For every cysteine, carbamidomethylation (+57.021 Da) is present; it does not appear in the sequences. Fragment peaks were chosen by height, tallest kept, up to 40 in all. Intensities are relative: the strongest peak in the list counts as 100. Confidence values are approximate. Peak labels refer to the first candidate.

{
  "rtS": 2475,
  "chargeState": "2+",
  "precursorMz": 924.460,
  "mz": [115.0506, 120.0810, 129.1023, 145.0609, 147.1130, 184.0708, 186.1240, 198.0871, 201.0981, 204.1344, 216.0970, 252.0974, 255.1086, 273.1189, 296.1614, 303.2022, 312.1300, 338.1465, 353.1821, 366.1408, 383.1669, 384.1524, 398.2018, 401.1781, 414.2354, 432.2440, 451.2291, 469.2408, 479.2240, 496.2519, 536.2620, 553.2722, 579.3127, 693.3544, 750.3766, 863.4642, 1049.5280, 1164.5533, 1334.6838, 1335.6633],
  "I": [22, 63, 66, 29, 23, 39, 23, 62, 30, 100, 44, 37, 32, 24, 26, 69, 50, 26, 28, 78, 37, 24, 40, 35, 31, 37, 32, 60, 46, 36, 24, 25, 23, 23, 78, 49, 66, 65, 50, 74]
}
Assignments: [(147.1130, "y1"), (204.1344, "y2"), (303.2022, "y3"), (432.2440, "y4"), (579.3127, "y5"), (693.3544, "y6"), (750.3766, "y7"), (863.4642, "y8"), (1049.5280, "y10"), (1164.5533, "y11"), (115.0506, "b2"), (401.1781, "b5"), (129.1023, "y1-H2O"), (186.1240, "y2-H2O"), (414.2354, "y4-H2O"), (184.0708, "b3-H2O"), (312.1300, "b4-H2O"), (383.1669, "b5-H2O"), (384.1524, "b5-NH3"), (496.2519, "b6-H2O"), (553.2722, "b7-H2O"), (145.0609, "int(GS)"), (198.0871, "int(SQ-H2O)"), (216.0970, "int(SQ)"), (255.1086, "int(GSQ-H2O)"), (273.1189, "int(GSQ)"), (120.0810, "Imm-F")]
Interpretation: GGSQALGLDGEIGNFEVGK (confident, 99%)
Mods: none
Formula: C79H126N22O29
Intensity explained: 68%
From protein: Guanine deaminase (GDA, Q9Y2T3)
Position in protein: 375-393
Taxon: Homo sapiens
Residues the ladder does not order: S3-A5, L6-L8, G10-E11

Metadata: Derived from Homo sapiens. Acquired with HCD fragmentation.